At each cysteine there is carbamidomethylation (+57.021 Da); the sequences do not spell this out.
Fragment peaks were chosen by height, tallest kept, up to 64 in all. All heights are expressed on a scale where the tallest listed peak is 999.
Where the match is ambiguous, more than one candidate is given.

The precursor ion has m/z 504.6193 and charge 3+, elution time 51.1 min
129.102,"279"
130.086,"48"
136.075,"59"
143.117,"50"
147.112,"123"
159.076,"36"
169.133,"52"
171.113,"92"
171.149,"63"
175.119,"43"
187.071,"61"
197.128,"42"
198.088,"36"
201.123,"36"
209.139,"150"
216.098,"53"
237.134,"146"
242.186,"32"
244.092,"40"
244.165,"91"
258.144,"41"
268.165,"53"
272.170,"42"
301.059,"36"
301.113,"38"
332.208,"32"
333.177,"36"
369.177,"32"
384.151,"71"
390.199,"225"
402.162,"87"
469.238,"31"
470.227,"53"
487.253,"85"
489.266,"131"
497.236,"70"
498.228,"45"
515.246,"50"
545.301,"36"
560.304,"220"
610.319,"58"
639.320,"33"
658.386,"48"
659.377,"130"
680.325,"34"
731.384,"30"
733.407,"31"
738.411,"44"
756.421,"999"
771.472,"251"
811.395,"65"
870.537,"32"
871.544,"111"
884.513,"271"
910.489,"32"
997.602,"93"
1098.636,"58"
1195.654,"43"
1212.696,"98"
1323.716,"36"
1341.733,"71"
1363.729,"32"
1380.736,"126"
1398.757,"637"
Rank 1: LGENTLKPVAVGGEK - very high
Mods: none
Theoretical neutral mass: 1510.8355 Da
Error: +0.4 ppm
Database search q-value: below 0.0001
Neutral mass: 1510.836 Da
Peak identities:
129.102,"279" "y1-H2O"
130.086,"48" "y1-NH3"
136.075,"59" "unassigned"
143.117,"50" "a2"
147.112,"123" "y1"
159.076,"36" "GE-CO internal"
169.133,"52" "PV-CO internal"
171.113,"92" "b2"
171.149,"63" "unassigned"
175.119,"43" "unassigned"
187.071,"61" "GE internal"
197.128,"42" "PV internal"
198.088,"36" "NT-H2O internal"
201.123,"36" "unassigned"
209.139,"150" "unassigned"
216.098,"53" "NT internal"
237.134,"146" "unassigned"
242.186,"32" "LK internal"
244.092,"40" "EN internal"
244.165,"91" "unassigned"
258.144,"41" "y2-H2O"
268.165,"53" "PVA internal"
272.170,"42" "unassigned"
301.059,"36" "unassigned"
301.113,"38" "GEN internal"
332.208,"32" "unassigned"
333.177,"36" "y3"
369.177,"32" "unassigned"
384.151,"71" "unassigned"
390.199,"225" "y4"
402.162,"87" "GENT internal"
469.238,"31" "unassigned"
470.227,"53" "unassigned"
487.253,"85" "a5"
489.266,"131" "y5"
497.236,"70" "b5-H2O"
498.228,"45" "unassigned"
515.246,"50" "b5"
545.301,"36" "unassigned"
560.304,"220" "y6"
610.319,"58" "b6-H2O"
639.320,"33" "unassigned"
658.386,"48" "unassigned"
659.377,"130" "y7"
680.325,"34" "unassigned"
731.384,"30" "unassigned"
733.407,"31" "unassigned"
738.411,"44" "b7-H2O"
756.421,"999" "b7"
771.472,"251" "unassigned"
811.395,"65" "unassigned"
870.537,"32" "unassigned"
871.544,"111" "unassigned"
884.513,"271" "y9"
910.489,"32" "unassigned"
997.602,"93" "y10"
1098.636,"58" "y11"
1195.654,"43" "y12-NH3"
1212.696,"98" "y12"
1323.716,"36" "y13-H2O"
1341.733,"71" "y13"
1363.729,"32" "unassigned"
1380.736,"126" "y14-H2O"
1398.757,"637" "y14"
Another precursor seems to contribute: HVILLAEGR (2+), giving y1 (175.119), b2 (237.134), y5 (545.301), y6 (658.386), y7 (771.472), y8 (870.537)

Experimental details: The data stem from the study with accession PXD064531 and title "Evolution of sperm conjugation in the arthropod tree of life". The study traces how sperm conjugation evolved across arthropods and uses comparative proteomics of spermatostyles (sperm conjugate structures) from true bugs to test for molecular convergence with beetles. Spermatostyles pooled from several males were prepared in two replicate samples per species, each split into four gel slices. The proteins were cleaved with trypsin. Data acquired on Orbitrap Fusion Lumos.